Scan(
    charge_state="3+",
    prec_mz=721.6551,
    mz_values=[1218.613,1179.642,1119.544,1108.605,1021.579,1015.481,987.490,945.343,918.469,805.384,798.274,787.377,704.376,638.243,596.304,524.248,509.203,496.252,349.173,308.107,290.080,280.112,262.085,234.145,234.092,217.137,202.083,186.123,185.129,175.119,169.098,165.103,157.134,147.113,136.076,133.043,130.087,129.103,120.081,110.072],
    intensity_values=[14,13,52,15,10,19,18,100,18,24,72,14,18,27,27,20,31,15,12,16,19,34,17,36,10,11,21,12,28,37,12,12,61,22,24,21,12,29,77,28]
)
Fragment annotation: 110.072: immonium H | 120.081: immonium F | 129.103: y_1-H2O | 130.087: y_1-NH3 | 133.043: immonium C(cam) | 147.113: y_1 | 157.134: a_2 | 185.129: b_2 | 202.083: SN internal | 234.145: y_2 | 262.085: C(+57.02)E-CO internal | 280.112: FC(+57.02)-CO internal | 290.080: C(+57.02)E internal | 308.107: FC(+57.02) internal | 349.173: y_3 | 496.252: a_5 | 509.203: y_4 | 524.248: b_5 | 596.304: PPSISN internal | 638.243: y_5 | 787.377: b_8-H2O | 798.274: y_6 | 805.384: b_8 | 918.469: b_9 | 945.343: y_7 | 987.490: b_10-H2O | 1119.544: b_11 | 1218.613: b_12
Possible peptides: {"ALDSHPPSISNVFC(+57.02)EC(+57.02)DSK": "very high, 99%"}
Elemental formula: C90H139N25O33S2
Monoisotopic mass: 2161.9409 Da
Intensity explained: 82%
Cleavages seen: 12 of 18
Precursor neutral mass: 2161.943 Da

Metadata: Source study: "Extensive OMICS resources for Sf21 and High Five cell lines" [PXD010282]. Species in the dataset: Spodoptera frugiperda and Trichoplusia ni. Sample details: strain: Sf21; material: cells; extract: tryptic peptides, high pH reversed-phase prefractionated; method: MaxQuant Andromeda peak list, HCD FTMS. Peptides were produced with trypsin as the protease. Charge deconvolution was applied to those fragments whose charge was readable.